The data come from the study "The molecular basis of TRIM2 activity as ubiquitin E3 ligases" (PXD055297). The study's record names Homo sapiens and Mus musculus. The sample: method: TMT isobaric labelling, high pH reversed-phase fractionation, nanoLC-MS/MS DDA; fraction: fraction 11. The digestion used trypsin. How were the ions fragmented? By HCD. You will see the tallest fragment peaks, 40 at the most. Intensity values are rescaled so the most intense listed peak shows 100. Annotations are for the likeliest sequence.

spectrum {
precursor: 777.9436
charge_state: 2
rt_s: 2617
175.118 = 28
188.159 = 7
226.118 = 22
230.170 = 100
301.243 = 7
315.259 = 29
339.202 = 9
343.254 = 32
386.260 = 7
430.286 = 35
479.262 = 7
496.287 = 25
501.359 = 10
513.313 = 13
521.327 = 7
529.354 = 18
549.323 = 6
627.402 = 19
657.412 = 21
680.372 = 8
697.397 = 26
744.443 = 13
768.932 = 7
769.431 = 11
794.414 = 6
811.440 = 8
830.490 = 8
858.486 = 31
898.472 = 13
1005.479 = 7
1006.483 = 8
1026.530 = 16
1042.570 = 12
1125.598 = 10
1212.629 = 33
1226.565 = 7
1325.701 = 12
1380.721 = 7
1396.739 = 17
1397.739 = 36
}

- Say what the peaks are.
  * 175.118 = y(1)
* 226.118 = internal PQ
* 230.170 = intact tag
* 315.259 = a(1)
* 339.202 = internal PQL
* 343.254 = b(1)
* 430.286 = b(2)
* 496.287 = y(4)-NH3
* 501.359 = a(3)
* 513.313 = y(4)
* 529.354 = b(3)
* 657.412 = b(4)
* 680.372 = y(6)-NH3
* 697.397 = y(6)
* 744.443 = b(5)
* 768.932 = p-H2O^2
* 769.431 = p-NH3^2
* 794.414 = y(7)-NH3
* 811.440 = y(7)
* 830.490 = a(6)
* 858.486 = b(6)
* 898.472 = y(8)
* 1026.530 = y(9)
* 1042.570 = b(8)
* 1125.598 = y(10)
* 1212.629 = y(11)

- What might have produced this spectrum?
  (tmt)-LSVQSNPSPQLR, 0.99

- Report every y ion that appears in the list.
  y1, y4, y6, y7, y8, y9, y10 and y11.

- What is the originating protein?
  Zinc finger CCCH domain-containing protein 11A (ZC3H11A, O75152, Homo sapiens), residues 125 to 136; it is shared, with other genes numbering 2.

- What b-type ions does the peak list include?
  b1, b2, b3, b4, b5, b6 and b8.